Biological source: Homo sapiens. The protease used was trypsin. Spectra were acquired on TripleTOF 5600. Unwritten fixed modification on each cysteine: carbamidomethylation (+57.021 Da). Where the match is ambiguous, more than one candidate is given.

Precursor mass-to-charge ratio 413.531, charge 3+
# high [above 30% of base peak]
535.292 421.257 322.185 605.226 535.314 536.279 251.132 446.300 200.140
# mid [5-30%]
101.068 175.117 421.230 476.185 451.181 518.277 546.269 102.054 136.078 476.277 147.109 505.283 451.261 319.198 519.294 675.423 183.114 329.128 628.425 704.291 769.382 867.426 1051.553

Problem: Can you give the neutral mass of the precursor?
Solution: Result 1237.571 Da; calc: (m/z − 1.00728) × 3.

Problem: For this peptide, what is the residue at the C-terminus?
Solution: R = arginine.

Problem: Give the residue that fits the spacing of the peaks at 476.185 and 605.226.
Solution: The gap equals 129.041 and corresponds to glutamate (E), which has a residue mass of 129.043.

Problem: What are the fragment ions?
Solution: [(102.054, "imm(E)"), (175.117, "y1"), (322.185, "y2"), (329.128, "b3-18"), (421.257, "y3"), (476.185, "b4"), (518.277, "y4-17"), (535.292, "y4"), (605.226, "b5"), (704.291, "b6")]

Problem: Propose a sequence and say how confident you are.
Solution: MSQEEVNVFR
Conf.: firm, 99%

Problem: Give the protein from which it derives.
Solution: Probable ATP-dependent RNA helicase DDX46 (DDX46, Q7L014), residues 345 to 354.

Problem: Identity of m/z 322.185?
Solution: The signal at m/z 322.185 is annotated y2: the last 2 residues (FR), charge 1+.